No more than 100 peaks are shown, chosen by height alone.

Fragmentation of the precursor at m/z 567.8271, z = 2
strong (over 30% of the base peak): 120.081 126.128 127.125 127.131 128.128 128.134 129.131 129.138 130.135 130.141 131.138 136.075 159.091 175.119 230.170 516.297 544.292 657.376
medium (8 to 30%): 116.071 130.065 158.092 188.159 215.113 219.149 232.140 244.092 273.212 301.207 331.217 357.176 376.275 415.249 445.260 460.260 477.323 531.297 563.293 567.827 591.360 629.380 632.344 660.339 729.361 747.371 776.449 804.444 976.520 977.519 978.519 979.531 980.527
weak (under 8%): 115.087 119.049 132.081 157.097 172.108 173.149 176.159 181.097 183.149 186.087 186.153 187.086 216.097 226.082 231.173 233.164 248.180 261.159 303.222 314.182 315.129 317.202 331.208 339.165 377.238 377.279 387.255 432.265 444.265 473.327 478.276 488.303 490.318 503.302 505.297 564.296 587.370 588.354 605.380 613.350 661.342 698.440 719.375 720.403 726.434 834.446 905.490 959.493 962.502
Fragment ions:
| m/z | ion |
|---|---|
| 120.081 | immonium F |
| 126.128 | reporter ion |
| 127.125 | reporter ion |
| 127.131 | reporter ion |
| 128.128 | reporter ion |
| 128.134 | reporter ion |
| 129.131 | reporter ion |
| 129.138 | reporter ion |
| 130.135 | reporter ion |
| 130.141 | reporter ion |
| 131.138 | reporter ion |
| 158.092 | y1-NH3 |
| 175.119 | y1 |
| 215.113 | y2-NH3 |
| 230.170 | tag ion |
| 231.173 | tag ion iso1 |
| 232.140 | y2 |
| 273.212 | a1 |
| 301.207 | b1 |
| 314.182 | y3-NH3 |
| 331.208 | y3 |
| 339.165 | internal-NEL-H2O |
| 357.176 | internal-NEL |
| 387.255 | a2 |
| 415.249 | b2 |
| 478.276 | y4 |
| 516.297 | a3 |
| 544.292 | b3 |
| 567.827 | parent++ |
| 591.360 | y5 |
| 629.380 | a4 |
| 657.376 | b4 |
| 720.403 | y6 |
| 776.449 | a5 |
| 804.444 | b5 |
| 834.446 | y7 |
Best hit: [TMT6plex]-ANELFVGR - 99%
Modifications: a TMT 6/10/11-plex tag on the N-terminus
Share of listed intensity explained: 68%
Backbone bonds with an ion: 7 of 7
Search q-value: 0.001
Stretches of unproven order: none

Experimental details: Protein cleavage by trypsin. Recorded with HCD fragmentation (instrument: Q Exactive).